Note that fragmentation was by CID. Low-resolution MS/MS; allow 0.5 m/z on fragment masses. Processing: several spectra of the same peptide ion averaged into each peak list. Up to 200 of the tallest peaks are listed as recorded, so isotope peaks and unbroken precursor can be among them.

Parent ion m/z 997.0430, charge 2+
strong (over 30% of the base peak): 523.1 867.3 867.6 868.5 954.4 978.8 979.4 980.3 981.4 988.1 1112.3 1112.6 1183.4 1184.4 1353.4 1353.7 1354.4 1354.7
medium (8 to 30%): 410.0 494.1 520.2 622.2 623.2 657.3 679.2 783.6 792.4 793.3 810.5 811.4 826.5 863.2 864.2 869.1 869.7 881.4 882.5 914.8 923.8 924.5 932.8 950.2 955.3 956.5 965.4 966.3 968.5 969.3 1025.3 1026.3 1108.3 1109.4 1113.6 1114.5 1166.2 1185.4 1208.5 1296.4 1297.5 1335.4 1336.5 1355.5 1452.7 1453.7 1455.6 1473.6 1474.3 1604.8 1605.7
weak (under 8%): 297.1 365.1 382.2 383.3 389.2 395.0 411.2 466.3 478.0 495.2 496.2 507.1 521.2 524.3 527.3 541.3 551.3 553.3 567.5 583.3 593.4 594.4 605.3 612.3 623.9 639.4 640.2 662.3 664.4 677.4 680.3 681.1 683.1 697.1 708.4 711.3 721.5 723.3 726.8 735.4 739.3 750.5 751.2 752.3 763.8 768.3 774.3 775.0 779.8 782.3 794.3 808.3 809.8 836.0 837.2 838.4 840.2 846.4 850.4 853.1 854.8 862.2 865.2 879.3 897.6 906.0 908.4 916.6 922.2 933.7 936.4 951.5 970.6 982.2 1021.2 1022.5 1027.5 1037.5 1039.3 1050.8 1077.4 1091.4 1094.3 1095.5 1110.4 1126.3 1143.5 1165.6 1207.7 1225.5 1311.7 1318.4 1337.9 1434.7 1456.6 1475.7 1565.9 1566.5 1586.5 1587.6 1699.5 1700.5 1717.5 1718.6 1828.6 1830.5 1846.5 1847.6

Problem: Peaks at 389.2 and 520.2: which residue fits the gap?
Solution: The two peaks differ by 131.0; this matches methionine (M), residue mass 131.0.

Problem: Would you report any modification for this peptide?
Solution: Negative.

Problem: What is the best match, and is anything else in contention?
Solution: EQGLLVGLASASPLHMLEK
Est. probability: 99%

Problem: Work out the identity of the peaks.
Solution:
y13: 1353.7
y10: 1112.3
y8: 954.4
y11: 1183.4
y7: 867.3
precursor-H2O^2: 988.1
y11 isotope: 1184.4
b5-H2O: 523.1
b6-H2O: 622.2
y9: 1025.3
y14: 1452.7
y8 isotope: 955.3
b8-H2O: 792.4
b7-H2O: 679.2
y14 isotope: 1453.7
b10: 968.5
b4-H2O: 410.0
y12: 1296.4
y9 isotope: 1026.3
b9: 881.4
y15^2: 783.6
y4: 520.2
y5: 657.3
b15: 1473.6
b16: 1604.8
y12 isotope: 1297.5
b15-H2O: 1455.6
b8: 810.5
b16 isotope: 1605.7
b3-H2O: 297.1
a8: 782.3
b11-NH3: 1022.5
y14-H2O: 1434.7
b11: 1039.3
y3: 389.2
b5: 541.3
y8-H2O: 936.4
a6: 612.3